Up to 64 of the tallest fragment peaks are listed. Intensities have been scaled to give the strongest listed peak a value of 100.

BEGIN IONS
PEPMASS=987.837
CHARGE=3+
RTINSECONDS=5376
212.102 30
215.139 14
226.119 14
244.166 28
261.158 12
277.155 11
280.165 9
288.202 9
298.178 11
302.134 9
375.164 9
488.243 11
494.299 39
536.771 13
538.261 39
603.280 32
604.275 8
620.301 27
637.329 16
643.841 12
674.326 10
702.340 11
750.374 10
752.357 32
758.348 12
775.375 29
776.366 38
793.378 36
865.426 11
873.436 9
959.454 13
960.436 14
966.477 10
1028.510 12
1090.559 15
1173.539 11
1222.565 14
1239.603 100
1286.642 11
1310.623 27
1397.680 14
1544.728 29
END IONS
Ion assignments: 261.158 = y2 +NK, 538.261 = y4 +YN, 637.329 = y5 +V, 752.357 = y6 +D, 865.426 = y7 +L, 1028.510 = y8 +Y, 1239.603 = y10 +PN, 620.301 = y10^2, 1310.623 = y11 +A, 1397.680 = y12 +S, 1544.728 = y13 +F, 488.243 = b4, 793.378 = b7 +TGF, 1090.559 = b10 +PSL, 1222.565 = y10-17, 775.375 = b7-18, 776.366 = b7-17, 959.454 = b9-18, 960.436 = b9-17, 536.771 = b10-18^2, 643.841 = b12-18^2, 212.102 = internal PN, 215.139 = internal IT, 277.155 = internal YL, 280.165 = internal PSL-18, 298.178 = internal PSL, 375.164 = internal PNY, 603.280 = internal PNYLD, 702.340 = internal PNYLDV
Shortlist:
* [Carbamyl]-KSQTTGFPSLITIFSAPNYLDVYNNK (moderate)
* K[Carbamyl]SQTTGFPSLITIFSAPNYLDVYNNK (very weak)
The fragments leave the site open.
Measured neutral mass: 2960.489 Da

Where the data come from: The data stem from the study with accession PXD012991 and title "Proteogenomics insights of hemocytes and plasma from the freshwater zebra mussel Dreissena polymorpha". Organism: Dreissena polymorpha. Protease for the digest: trypsin. Instrument used: Q Exactive.